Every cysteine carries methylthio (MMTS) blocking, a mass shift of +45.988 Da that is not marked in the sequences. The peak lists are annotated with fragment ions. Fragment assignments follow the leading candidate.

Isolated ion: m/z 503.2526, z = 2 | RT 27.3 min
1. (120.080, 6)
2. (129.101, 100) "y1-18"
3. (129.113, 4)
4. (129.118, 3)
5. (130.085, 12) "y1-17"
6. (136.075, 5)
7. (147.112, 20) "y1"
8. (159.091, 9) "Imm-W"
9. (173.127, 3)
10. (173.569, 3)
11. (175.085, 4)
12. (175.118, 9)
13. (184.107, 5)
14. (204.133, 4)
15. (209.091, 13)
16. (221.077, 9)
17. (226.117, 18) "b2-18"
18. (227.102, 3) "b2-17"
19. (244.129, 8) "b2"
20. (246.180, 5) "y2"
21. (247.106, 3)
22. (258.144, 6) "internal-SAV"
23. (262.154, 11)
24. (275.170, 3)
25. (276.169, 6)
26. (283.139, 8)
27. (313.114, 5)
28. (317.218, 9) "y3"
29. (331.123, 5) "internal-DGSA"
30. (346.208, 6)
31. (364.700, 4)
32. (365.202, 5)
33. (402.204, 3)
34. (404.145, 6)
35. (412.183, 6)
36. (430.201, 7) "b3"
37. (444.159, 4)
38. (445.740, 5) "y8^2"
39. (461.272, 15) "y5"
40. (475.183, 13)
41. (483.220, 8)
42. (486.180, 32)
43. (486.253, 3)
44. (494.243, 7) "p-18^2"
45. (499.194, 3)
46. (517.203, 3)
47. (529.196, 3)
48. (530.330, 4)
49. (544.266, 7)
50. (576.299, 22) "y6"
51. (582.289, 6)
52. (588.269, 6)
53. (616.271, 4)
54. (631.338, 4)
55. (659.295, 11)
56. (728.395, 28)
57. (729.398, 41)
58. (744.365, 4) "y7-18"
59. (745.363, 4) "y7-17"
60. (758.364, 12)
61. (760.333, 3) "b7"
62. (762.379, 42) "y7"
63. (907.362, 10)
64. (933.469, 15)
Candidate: DKWDGSAVK
Estimated probability: 0.99
Elemental formula: C44H68N12O15
Theoretical neutral mass: 1004.4927 Da
Precursor mass error: -2.0 ppm
Bonds covered: 7 of 8
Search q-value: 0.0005
Neutral mass: 1004.491 Da
Stretches of unproven order: G5-S6

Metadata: The sample was prepared from Mus musculus. The sample: material: lacrimal gland; strain: BALB/c; health: healthy control; time: 38 weeks of age; extract: urea lysate, S-Trap tryptic digest. Digestion was done with trypsin. Setup: Orbitrap Fusion ETD, HCD.